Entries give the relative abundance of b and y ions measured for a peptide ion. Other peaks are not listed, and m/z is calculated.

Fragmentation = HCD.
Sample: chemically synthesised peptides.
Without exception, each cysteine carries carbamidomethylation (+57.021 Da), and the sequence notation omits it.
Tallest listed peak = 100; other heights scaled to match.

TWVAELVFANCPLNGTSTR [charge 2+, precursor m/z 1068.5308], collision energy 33
175.119[23] = y1
276.167[7] = y2
288.134[80] = b2
363.199[7] = y3
387.203[27] = b3
458.240[13] = b4
521.268[16] = y5
587.282[9] = b5
635.311[12] = y6
700.366[13] = b6
845.448[47] = y8
1005.478[28] = y9
1119.521[48] = y10
1190.558[56] = y11
1337.627[100] = y12
1436.695[46] = y13
1549.779[19] = y14
1749.859[10] = y16

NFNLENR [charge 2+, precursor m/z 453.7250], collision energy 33
175.119[24] = y1
262.119[20] = b2
266.148[2] = y4^2
289.162[43] = y2
376.162[4] = b3
418.204[28] = y3
531.289[40] = y4
645.331[100] = y5
792.400[9] = y6

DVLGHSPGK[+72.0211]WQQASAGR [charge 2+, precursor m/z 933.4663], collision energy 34
175.119[13] = y1
215.103[5] = b2
303.178[2] = y3
328.187[8] = b3
385.208[41] = b4
461.247[3] = y5
522.267[100] = b5
703.347[2] = b12^2
741.366[26] = y13^2
903.443[5] = y8
1344.666[37] = y12
1481.724[28] = y13